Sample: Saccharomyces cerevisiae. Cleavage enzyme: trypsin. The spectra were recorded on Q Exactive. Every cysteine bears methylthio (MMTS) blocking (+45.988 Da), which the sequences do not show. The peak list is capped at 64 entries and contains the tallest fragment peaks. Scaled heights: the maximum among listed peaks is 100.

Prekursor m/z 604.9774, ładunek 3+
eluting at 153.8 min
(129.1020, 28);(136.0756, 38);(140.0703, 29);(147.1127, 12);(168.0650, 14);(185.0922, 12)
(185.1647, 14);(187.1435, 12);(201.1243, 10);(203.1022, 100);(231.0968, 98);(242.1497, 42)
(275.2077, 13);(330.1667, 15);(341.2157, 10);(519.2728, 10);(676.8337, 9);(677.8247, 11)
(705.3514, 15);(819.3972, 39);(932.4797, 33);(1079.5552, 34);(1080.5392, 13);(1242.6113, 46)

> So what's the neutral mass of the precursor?
Computed: 1811.910 Da. Method: (m/z − 1.00728) × 3.

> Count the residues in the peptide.
14 residues.

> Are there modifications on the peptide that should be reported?
No modification to report.

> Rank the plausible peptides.
TEVLQYFLNWDEKK (confidence 99%)

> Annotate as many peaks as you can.
129.1020 (y1-H2O), 136.0756 (imm. Y), 147.1127 (y1), 203.1022 (a2), 231.0968 (b2), 242.1497 (LQ internal), 275.2077 (y2), 330.1667 (b3), 341.2157 (VLQ internal), 519.2728 (y4), 676.8337 (y10-H2O²⁺), 705.3514 (y5), 819.3972 (y6), 932.4797 (y7), 1079.5552 (y8), 1242.6113 (y9)

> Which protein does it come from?
Y' element ATP-dependent helicase YJL225C (YJL225C, P40889), residues 1577 to 1590 (shared; other genes: 14).

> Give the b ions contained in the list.
b2 and b3.

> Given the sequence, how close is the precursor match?
Taking 604.9771 as the calculated m/z, the error equals +0.5 ppm.